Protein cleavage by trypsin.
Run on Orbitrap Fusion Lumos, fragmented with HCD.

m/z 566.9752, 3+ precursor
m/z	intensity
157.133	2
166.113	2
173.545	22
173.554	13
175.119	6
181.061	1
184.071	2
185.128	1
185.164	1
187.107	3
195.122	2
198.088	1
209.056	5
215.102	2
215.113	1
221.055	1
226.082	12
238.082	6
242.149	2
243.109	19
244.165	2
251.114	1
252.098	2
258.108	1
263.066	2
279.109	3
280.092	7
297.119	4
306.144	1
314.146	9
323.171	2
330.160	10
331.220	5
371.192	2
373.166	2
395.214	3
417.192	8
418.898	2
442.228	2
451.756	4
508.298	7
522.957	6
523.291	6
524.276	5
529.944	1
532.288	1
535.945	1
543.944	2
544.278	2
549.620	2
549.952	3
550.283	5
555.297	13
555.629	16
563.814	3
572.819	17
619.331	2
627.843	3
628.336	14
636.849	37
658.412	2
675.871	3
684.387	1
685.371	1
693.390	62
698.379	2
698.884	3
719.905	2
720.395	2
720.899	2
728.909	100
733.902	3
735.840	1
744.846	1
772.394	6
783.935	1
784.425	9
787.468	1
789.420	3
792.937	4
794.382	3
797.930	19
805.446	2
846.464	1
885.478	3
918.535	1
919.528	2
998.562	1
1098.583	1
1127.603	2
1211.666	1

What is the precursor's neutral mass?
Using (m/z − 1.00728) × 3, the mass is 1697.904 Da.

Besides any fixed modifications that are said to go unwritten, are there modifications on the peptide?
None.

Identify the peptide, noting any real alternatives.
NQALQELISELERR
Match probability: 99%

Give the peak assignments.
y12++	728.909
y11++	693.390
y10++	636.849
b2	243.109
y9++	572.819
y10-NH3++	628.336
b2-NH3	226.082
b3	314.146
y13-NH3++	784.425
y8++	508.298
y6-NH3	772.394
y1	175.119
y2	331.220
y13++	792.937
b3-NH3	297.119
y7++	451.756
y10-H2O++	627.843
y7-NH3	885.478
y9-H2O++	563.814
y6	789.420
y6++	395.214
y12-NH3++ isotope	720.899
int. LQE	371.192
y12-H2O++	719.905
y2++	166.113
y9-NH3	1127.603
y12-NH3++	720.395
int. LQ	242.149
int. ALQE	442.228
int. AL-CO	157.133
a2	215.113
int. QE	258.108
int. AL	185.128
y8-NH3	998.562
y13-H2O++	783.935

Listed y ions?
y1, y2, y6, y7, y8, y9, y10, y11, y12 and y13.

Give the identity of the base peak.
m/z 728.909: y12++, the last 12 residues (ALQELISELERR), charge 2+.